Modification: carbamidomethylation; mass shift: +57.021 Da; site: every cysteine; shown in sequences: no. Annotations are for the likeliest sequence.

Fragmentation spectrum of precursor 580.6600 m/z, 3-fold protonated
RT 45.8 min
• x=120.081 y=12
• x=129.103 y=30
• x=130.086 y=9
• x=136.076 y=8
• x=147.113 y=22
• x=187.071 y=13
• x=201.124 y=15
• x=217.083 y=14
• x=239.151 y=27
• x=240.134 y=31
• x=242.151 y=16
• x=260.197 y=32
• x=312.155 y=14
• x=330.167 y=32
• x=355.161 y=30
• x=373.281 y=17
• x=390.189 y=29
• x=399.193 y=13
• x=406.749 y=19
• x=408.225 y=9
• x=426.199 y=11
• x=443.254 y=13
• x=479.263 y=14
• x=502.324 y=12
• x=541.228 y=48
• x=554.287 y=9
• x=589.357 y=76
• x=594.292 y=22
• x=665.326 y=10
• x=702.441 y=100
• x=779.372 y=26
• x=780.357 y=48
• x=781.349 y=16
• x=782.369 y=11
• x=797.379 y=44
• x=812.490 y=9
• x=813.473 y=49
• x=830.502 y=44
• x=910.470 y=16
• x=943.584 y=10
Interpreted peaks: 702.441 y6, 589.357 y5, 813.473 y7-NH3, 780.357 b8-NH3, 541.228 int. PAADAD, 797.379 b8, 830.502 y7, 260.197 y2, 330.167 int. LSE, 240.134 b2-NH3, 129.103 y1-H2O, 355.161 int. PAAD, 390.189 b8-H2O++, 239.151 b2-H2O, 779.372 b8-H2O, 147.113 y1, 594.292 b6-NH3, 406.749 y7-H2O++, 373.281 y3, 910.470 b9, 242.151 int. LQ, 201.124 int. LS, 479.263 b5-NH3, 217.083 int. SE, 312.155 int. LSE-H2O, 443.254 int. LSEI, 399.193 b8++, 187.071 int. AD, 120.081 b2-H2O++, 502.324 y4, 426.199 int. PAADA, 665.326 b7-NH3, 943.584 y8, 130.086 y1-NH3, 408.225 b4-NH3, 812.490 y7-H2O
Rank 1: QKPAADADLQLSEILK (very high)
Explained intensity: 95% | Bond coverage: 8 of 15 | Organism: Homo sapiens | Neutral mass: 1738.958 Da

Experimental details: The material is from Homo sapiens. Fragmented using HCD.